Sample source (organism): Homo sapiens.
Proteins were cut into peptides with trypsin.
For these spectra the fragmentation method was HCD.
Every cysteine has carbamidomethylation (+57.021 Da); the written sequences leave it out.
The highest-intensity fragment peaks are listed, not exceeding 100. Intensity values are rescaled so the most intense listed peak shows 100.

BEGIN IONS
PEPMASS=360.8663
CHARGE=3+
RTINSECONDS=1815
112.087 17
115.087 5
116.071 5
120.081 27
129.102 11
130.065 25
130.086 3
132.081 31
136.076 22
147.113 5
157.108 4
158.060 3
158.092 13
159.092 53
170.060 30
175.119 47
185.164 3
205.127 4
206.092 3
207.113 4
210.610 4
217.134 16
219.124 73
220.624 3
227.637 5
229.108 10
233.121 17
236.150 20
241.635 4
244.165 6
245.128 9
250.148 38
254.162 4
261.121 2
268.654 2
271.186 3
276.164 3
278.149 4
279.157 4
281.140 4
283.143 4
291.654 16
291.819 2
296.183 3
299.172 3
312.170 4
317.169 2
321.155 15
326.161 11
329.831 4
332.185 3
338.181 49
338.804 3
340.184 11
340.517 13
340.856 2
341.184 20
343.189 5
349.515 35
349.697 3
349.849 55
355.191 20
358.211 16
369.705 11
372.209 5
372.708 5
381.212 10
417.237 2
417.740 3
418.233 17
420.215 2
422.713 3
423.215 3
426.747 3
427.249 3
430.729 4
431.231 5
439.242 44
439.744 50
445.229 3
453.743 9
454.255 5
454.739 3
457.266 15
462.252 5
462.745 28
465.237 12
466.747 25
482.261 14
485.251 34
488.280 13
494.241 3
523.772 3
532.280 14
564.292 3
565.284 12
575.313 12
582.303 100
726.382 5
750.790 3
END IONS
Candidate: WRRPFYR [98%]
PTMs: none
Intensity explained: 49%
Bonds covered: 5 of 6
Protein's organism: Homo sapiens
Observed mass: 1079.577 Da
Order not fixed by the main ion series: W1-R2
Annotation: {"imm R-NH3": 112.087, "imm F": 120.081, "imm Y": 136.076, "y1-H2O": 157.108, "y1-NH3": 158.092, "imm W": 159.092, "y1": 175.119, "PF-CO internal": 217.134, "b3-NH3^2+": 241.635, "PF internal": 245.128, "b3^2+": 250.148, "RP internal": 254.162, "y4-NH3^2+": 283.143, "y4^2+": 291.654, "y2-NH3": 321.155, "b2-NH3": 326.161, "y2": 338.181, "b2": 343.189, "p-NH3^3+": 355.191, "y5^2+": 369.705, "b5^2+": 372.209, "y6-NH3^2+": 439.242, "y6-NH3^2+ M+1": 439.744, "b6-NH3^2+": 445.229, "b6^2+": 453.743, "b3-NH3": 482.261, "y3": 485.251, "y4-H2O": 564.292, "y4": 582.303, "b5-NH3": 726.382}